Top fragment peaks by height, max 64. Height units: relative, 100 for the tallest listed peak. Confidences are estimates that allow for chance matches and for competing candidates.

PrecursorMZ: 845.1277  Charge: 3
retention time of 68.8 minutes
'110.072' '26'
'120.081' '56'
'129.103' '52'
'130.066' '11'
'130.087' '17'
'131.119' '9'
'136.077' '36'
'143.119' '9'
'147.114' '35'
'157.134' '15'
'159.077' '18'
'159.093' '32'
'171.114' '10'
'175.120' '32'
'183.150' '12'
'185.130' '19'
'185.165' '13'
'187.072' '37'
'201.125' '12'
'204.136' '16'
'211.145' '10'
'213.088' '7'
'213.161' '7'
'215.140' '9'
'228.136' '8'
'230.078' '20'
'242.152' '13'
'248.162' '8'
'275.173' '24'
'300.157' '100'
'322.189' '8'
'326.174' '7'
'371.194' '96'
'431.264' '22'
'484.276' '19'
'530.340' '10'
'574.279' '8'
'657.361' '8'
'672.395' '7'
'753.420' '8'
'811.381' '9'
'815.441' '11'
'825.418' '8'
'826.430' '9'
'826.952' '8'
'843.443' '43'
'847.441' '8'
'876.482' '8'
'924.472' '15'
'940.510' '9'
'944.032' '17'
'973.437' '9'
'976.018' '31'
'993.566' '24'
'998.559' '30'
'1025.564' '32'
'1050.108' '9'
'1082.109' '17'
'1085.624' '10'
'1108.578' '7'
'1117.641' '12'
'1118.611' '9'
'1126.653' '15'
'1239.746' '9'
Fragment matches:
147.114 → y1 +K
204.136 → y2 +G
275.173 → y3 +A
431.264 → y5 +GV
530.340 → y6 +V
998.559 → y10
1126.653 → y11 +K
1239.746 → y12 +I
940.510 → y17++
976.018 → y18++ +A
1025.564 → y19++ +V
1082.109 → y20++ +I
1117.641 → y21++ +A
187.072 → b2 +DA
300.157 → b3 +L
371.194 → b4 +A
484.276 → b5 +I
129.103 → y1-H2O
130.087 → y1-NH3
944.032 → y18-CH4SO++
993.566 → y19-CH4SO++
1050.108 → y20-CH4SO++
1085.624 → y21-CH4SO++
159.077 → a2
143.119 → internal VA-CO
157.134 → internal AL-CO
171.114 → internal VA
185.130 → internal AL
185.165 → internal IV-CO
213.161 → internal IV
228.136 → internal GVA
242.152 → internal QI
110.072 → immonium H
Candidates:
1. DALAIVAEVM(ox)HQIKPEEIVGVAGK (confidence 0.99)
Modifications: oxidation on M10
Elemental formula: C112H189N29O35S
Theoretical neutral mass: 2532.3622 Da
Intensity explained: 64%
Backbone bonds with an ion: 14 of 23

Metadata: Proteins were cut into peptides with trypsin. Acquired with HCD fragmentation.